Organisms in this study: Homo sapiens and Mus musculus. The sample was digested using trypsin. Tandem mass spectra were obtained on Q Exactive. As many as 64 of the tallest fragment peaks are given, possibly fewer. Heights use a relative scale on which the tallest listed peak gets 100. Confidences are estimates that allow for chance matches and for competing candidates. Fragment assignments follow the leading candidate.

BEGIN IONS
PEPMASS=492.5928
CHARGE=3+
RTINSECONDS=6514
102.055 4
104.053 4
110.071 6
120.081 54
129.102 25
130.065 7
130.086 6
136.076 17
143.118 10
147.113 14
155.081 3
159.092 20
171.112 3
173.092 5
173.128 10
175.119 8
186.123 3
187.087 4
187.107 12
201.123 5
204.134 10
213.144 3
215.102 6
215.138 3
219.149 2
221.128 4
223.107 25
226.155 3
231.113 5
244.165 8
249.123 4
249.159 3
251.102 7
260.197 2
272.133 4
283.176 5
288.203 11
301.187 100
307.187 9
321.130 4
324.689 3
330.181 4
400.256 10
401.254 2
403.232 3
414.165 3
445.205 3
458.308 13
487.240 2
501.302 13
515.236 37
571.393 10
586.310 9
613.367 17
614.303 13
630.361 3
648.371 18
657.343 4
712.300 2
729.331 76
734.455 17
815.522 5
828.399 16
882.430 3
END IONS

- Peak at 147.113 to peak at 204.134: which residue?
  The interval measures 57.021 and matches glycine (G), residue mass 57.021.

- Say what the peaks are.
  y1	147.113
y2	204.134
y3	301.187
y4	400.256
y5	501.302
y6	648.371
y6 2+	324.689
b2	272.133
b4	515.236
b5	614.303
b6	729.331
b7	828.399
y1-H2O	129.102
y1-NH3	130.086
y2-H2O	186.123
y2-NH3	187.107
y3-H2O	283.176
y6-H2O	630.361
b6-NH3	712.300
a4	487.240
a5	586.310
internal PG	155.081
internal TV-CO	173.128
internal TV	201.123
internal VD	215.102
internal FT-CO	221.128
internal FT-H2O	231.113
internal FT	249.123
imm. F	120.081
imm. W	159.092

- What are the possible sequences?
  RDWGVDVFTVPGK
Assignment confidence: 99%
Close rivals: none